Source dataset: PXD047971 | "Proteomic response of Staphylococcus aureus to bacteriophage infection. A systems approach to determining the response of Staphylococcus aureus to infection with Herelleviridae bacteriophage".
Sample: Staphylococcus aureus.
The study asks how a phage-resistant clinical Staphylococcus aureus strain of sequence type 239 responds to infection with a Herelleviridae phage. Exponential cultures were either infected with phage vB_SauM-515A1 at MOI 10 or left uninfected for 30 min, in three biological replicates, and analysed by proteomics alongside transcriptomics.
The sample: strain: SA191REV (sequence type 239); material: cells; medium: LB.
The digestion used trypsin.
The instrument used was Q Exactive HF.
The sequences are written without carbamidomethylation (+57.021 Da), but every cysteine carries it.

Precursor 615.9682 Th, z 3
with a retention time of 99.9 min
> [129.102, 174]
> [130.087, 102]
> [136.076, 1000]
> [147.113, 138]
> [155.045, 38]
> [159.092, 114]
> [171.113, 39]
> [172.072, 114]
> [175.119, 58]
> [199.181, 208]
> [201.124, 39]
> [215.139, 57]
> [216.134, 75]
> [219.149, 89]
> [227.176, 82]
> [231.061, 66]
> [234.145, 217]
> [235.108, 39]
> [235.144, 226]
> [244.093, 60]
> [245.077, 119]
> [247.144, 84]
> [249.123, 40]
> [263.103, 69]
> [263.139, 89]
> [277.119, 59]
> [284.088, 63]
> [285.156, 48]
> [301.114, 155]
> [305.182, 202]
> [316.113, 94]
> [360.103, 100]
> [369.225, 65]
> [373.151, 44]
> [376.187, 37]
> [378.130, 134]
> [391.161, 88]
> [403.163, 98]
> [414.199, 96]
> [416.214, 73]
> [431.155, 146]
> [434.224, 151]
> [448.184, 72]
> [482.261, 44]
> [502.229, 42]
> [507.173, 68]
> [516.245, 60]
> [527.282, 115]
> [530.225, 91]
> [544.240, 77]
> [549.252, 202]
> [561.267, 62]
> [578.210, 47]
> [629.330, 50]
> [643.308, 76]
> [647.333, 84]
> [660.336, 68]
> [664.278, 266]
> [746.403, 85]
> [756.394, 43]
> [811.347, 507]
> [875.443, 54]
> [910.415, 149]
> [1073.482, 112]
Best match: IIGNEFVYVFDDEASK [confident]
Molecular formula: C85H124N18O28
Calculated monoisotopic mass: 1844.8832 Da
Precursor mass error: -0.3 ppm
Matched intensity: 79%
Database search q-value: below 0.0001
Source protein: GMP synthase [glutamine-hydrolyzing] (guaA, P64296)
Location: 301-316
Species: Staphylococcus aureus
Residues the ladder does not order: G3-E5, F6-V7
Fragment annotation:
- y1-H2O, 129.102
- y1-NH3, 130.087
- Imm-Y, 136.076
- y1, 147.113
- int. IG, 171.113
- int. GN, 172.072
- a2, 199.181
- y2-H2O, 216.134
- int. FV-CO, 219.149
- b2, 227.176
- int. DD, 231.061
- y2, 234.145
- int. FD-CO, 235.108
- int. VY-CO, 235.144
- int. NE, 244.093
- int. DE, 245.077
- int. FV, 247.144
- int. EF-CO, 249.123
- int. FD, 263.103
- int. VY, 263.139
- int. EF, 277.119
- int. IGN, 285.156
- int. GNE, 301.114
- y3, 305.182
- int. DEA, 316.113
- int. DDE, 360.103
- int. NEF-H2O, 373.151
- int. EFV, 376.187
- int. FDD, 378.130
- int. NEF, 391.161
- int. IGNE, 414.199
- y4-H2O, 416.214
- y4, 434.224
- int. GNEF, 448.184
- int. FDDE, 507.173
- b5, 527.282
- y5, 549.252
- y6, 664.278
- b7-NH3, 756.394
- y7, 811.347
- y8, 910.415
- y9, 1073.482